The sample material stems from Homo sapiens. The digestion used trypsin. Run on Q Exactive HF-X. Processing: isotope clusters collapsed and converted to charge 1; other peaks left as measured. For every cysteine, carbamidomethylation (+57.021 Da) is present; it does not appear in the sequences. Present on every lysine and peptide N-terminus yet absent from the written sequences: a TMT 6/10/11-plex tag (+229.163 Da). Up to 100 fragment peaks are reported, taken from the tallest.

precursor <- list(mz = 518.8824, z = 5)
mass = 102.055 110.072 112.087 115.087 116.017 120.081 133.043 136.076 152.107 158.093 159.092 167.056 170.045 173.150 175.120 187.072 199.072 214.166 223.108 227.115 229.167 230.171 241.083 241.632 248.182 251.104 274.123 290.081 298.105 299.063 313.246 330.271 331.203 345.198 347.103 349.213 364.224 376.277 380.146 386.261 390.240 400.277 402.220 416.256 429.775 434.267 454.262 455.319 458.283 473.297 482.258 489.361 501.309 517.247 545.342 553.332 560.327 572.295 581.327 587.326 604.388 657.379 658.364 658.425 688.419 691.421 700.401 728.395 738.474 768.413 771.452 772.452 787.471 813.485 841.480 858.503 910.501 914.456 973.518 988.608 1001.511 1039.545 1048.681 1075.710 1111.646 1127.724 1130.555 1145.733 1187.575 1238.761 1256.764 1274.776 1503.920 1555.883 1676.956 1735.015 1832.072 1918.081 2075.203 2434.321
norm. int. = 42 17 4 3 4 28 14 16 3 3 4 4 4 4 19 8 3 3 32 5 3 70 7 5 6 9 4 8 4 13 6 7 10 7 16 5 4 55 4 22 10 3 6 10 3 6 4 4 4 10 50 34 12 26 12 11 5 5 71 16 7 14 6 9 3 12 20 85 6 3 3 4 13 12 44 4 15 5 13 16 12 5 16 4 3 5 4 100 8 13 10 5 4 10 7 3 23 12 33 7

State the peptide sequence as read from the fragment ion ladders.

Precursor (5+) at m/z 518.8824: neutral mass 2589.376 Da.

The y series is read from the C-terminus and starts from water plus a proton (19.018):
y1 376.277: +357.259 = K(+229.16)
y2 489.361: +113.084 = L/I
y3 604.388: +115.027 = D
y4 691.421: +87.033 = S
y5 1048.681: +357.260 = K(+229.16)
y6 1145.733: +97.052 = P
y7 1274.776: +129.043 = E
Remainder from the last y ion to MH+: 1315.61 = a stretch of undetermined residues

b series, read from the N-terminus, starting from a proton (1.007):
b1 345.198: +344.191 = D with the terminal +229.16
b2 482.258: +137.060 = H
b3 581.327: +99.069 = V
b4 728.395: +147.068 = F
b5 841.480: +113.085 = L/I
b6 1001.511: +160.031 = C(+57.02)
b7 1130.555: +129.044 = E
b8 1187.575: +57.020 = G

Across the two ladders, b 1187.575 to the complement of y 1274.776: 129.04 = E

matched_peptide = DHVFLCEGEEPKSDLK; calculated_mass = 2589.372 Da. The steps do not tell L from I, so the letters chosen there are not shown by the ladders.

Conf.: very high
Peak assignments:
- 102.055: imm E
- 110.072: imm H
- 120.081: imm F
- 133.043: imm C(cam)
- 187.072: internal-EG
- 230.171: intact tag
- 241.632: b2^2
- 274.123: internal-LC
- 290.081: internal-CE
- 345.198: b1
- 347.103: internal-CEG
- 376.277: y1
- 454.262: a2
- 455.319: internal-PK
- 482.258: b2
- 489.361: y2
- 553.332: a3
- 560.327: internal-KSD
- 581.327: b3
- 604.388: y3
- 657.379: internal-PKSD
- 691.421: y4
- 700.401: a4
- 728.395: b4
- 813.485: a5
- 841.480: b5
- 973.518: a6
- 1001.511: b6
- 1048.681: y5
- 1127.724: y6-H2O
- 1130.555: b7
- 1145.733: y6
- 1187.575: b8
- 1256.764: y7-H2O
- 1274.776: y7